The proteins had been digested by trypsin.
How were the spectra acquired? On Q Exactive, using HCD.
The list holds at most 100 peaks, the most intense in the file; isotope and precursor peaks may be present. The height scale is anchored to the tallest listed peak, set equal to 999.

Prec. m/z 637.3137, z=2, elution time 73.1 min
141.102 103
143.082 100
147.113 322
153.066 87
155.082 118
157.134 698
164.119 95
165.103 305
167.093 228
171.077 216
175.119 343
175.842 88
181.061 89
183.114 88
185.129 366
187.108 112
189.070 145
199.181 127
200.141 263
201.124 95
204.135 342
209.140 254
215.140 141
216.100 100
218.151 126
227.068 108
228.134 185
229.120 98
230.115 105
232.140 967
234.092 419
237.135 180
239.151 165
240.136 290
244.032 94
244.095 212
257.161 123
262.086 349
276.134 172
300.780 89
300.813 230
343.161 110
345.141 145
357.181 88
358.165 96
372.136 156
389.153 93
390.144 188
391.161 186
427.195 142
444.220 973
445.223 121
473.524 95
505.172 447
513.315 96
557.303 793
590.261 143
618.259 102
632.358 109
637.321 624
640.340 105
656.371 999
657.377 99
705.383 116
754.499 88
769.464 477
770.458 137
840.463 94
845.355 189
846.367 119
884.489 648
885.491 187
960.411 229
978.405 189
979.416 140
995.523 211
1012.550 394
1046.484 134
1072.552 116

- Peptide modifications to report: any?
  Yes, it carries carbamidomethylation on C1.

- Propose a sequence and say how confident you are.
  C[Carbamidomethyl]TQDIVLPDGR (confidence 99%)

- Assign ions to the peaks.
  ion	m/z
y1+ +R	175.119
y2+ +G	232.140
y4+ +PD	444.220
y5+ +L	557.303
y6+ +V	656.371
y7+ +I	769.464
y8+ +D	884.489
y9+ +Q	1012.550
b2+ +C[Carbamidomethyl]T	262.086
b3+ +Q	390.144
b4+ +D	505.172
b5+ +I	618.259
y4-NH3+	427.195
y9-NH3+	995.523
b3-H2O+	372.136
a2+	234.092
a5+	590.261
internal-DI-CO	201.124
internal-QD-CO	216.100
internal-DI	229.120
internal-TQ	230.115
internal-QD	244.095
internal-TQD	345.141
y4+ M+1	445.223
y6+ M+1	657.377
y8+ M+1	885.491

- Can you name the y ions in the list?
  y1, y2, y4, y5, y6, y7, y8 and y9.

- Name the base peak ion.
  m/z 656.371 is due to y6+, that is, the last 6 residues (VLPDGR), charge 1+.